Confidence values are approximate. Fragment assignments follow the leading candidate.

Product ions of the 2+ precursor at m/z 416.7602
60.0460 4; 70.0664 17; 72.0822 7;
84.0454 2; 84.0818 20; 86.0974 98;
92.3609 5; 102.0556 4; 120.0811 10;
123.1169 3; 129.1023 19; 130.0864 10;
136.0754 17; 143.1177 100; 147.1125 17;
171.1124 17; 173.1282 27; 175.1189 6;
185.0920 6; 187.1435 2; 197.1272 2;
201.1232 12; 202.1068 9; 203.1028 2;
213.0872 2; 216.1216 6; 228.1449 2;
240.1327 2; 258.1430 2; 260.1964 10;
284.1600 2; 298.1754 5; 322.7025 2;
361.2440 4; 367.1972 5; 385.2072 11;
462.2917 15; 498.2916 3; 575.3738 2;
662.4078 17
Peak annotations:
m/z 147.11: y1
m/z 260.20: y2
m/z 361.24: y3
m/z 462.29: y4
m/z 575.37: y5
m/z 662.41: y6
m/z 171.11: b2
m/z 258.14: b3
m/z 129.10: y1-H2O
m/z 130.09: y1-NH3
m/z 322.70: y6-H2O^2
m/z 240.13: b3-H2O
m/z 143.12: a2
m/z 173.13: int. LS-CO
m/z 185.09: int. TT-H2O
m/z 201.12: int. LS
m/z 203.10: int. TT
m/z 84.08: K-NH3 immonium
m/z 86.10: L/I immonium
Proposed peptide: GLSITTIK (near certain, 99%)
Elemental formula: C37H69N9O12
Backbone bonds with an ion: 6 of 7
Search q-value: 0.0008
From protein: Macrophage-capping protein (LOC106598932, A0A1S3QZ97)
Residues: 681-688
Species: Salmo salar

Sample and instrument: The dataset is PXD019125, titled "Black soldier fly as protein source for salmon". Taxon: Salmo salar. The study tested how diets with graded levels of black soldier fly larvae meal or paste, replacing part of the protein of a fishmeal and plant protein control diet, affect gut health, immune response and the skin mucus proteome of pre-smolt Atlantic salmon. Seven diets (two controls, three larvae meal levels, two larvae paste levels) were fed to triplicate tanks for seven weeks, and skin mucus from three fish per diet was analysed by label-free proteomics. Experimental condition: material: skin mucus; time: 7 weeks of feeding. Proteins were proteolysed with trypsin. How were the spectra acquired? On Q Exactive, using HCD.